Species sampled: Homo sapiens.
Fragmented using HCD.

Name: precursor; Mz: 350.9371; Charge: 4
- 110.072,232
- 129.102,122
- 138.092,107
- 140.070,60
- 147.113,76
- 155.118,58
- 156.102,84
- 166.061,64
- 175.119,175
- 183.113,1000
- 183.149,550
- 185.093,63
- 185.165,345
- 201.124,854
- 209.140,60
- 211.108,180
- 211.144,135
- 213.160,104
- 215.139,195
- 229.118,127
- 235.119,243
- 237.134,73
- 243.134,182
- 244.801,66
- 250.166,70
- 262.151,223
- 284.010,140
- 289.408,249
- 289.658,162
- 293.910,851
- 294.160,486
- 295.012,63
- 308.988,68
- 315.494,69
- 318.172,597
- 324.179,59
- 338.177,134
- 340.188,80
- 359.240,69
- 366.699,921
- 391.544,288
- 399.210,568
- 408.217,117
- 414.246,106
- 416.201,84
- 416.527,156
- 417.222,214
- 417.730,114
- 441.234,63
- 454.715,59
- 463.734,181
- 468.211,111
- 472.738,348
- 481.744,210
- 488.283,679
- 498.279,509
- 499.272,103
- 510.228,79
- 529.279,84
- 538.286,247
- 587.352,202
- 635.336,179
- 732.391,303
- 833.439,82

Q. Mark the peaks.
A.
175.119: y1
262.151: y2
399.210: y3
498.279: y4
635.336: y5
318.172: y5(2+)
732.391: y6
366.699: y6(2+)
244.801: y6(3+)
833.439: y7
417.222: y7(2+)
481.744: y8(2+)
538.286: y9(2+)
391.544: y10(3+)
293.910: y10(4+)
229.118: b2
408.217: y7-H2O(2+)
472.738: y8-H2O(2+)
529.279: y9-H2O(2+)
211.108: b2-H2O
201.124: a2
183.149: int PL-CO
209.140: int HV-CO
211.144: int PL
215.139: int LE-CO
235.119: int PH
237.134: int HV
243.134: int LE
340.188: int PLE
441.234: int PLET
110.072: imm H
294.160: y10(4+)+i

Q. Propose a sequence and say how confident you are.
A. EVPLETPHVHSR (confidence 99%)